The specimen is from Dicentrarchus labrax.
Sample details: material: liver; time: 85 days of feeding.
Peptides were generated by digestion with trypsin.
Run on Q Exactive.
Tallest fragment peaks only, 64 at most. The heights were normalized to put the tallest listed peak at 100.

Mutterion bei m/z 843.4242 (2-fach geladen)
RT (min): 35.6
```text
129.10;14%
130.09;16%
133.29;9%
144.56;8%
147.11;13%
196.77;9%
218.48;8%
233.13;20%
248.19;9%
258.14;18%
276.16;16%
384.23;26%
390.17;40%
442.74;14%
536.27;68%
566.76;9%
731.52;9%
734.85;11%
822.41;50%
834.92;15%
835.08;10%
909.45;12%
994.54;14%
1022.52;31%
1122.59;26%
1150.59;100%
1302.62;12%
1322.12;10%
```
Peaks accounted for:
  1150.59 b10+
  536.27 y4+
  822.41 b7+
  390.17 int(PYE)
  1022.52 b9+
  384.23 b3+
  1122.59 a10+
  258.14 y2-H2O+
  276.16 y2+
  130.09 y1-NH3+
  834.92 p-NH3++
  129.10 y1-H2O+
  147.11 y1+
  1302.62 y11+
Putative peptide: INRPPEDSIQPYEK
Estimated confidence: 90%
Modifications: none
Precursor mass error: -4.9 ppm
Backbone bonds with an ion: 6 of 13
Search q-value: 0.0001
Taxon: Dicentrarchus labrax
Measured neutral mass: 1684.834 Da
Order not fixed by the main ion series: I1-R3, P4-D7, S8-I9, P11-Y12